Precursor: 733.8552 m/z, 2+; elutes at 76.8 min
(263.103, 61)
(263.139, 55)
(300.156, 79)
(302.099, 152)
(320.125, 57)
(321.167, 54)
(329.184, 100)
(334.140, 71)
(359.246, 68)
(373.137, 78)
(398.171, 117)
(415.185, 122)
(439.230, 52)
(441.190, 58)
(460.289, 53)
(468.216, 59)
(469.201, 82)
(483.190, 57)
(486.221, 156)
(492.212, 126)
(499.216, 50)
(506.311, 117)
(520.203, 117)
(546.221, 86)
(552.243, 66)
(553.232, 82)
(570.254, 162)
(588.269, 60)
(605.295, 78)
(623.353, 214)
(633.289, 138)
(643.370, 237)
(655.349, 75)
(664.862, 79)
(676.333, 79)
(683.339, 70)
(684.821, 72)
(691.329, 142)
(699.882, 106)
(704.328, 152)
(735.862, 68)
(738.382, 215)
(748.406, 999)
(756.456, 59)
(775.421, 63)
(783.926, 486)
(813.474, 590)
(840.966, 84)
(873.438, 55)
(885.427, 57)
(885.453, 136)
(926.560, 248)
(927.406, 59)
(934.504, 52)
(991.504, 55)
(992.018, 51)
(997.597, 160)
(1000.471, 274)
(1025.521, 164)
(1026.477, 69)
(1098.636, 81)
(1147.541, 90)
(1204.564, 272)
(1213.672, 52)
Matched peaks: y3 +LAR = 359.246, y4 +T = 460.289, y5 +Y = 623.353, y6 +D = 738.382, y7 +F = 885.453, y8 +D = 1000.471, y9 +F = 1147.541, y10 +G = 1204.564, b2 +VY = 263.139
What it could be:
* VYGFDFDYTLAR	0.99
Modified residues: none | Elemental formula: C70H95N15O20 | Monoisotopic mass: 1465.6878 Da | Precursor error: +5.5 ppm | Matched intensity: 17% | Cleavages seen: 8 of 11 | Stretches of unproven order: V1-Y2, L10-R12

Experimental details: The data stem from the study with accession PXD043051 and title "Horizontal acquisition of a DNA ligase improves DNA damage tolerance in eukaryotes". The sample material stems from Adineta vaga. The sample: material: whole animal soluble protein extract. Peptides were produced with trypsin as the protease. Spectrometer: timsTOF Pro.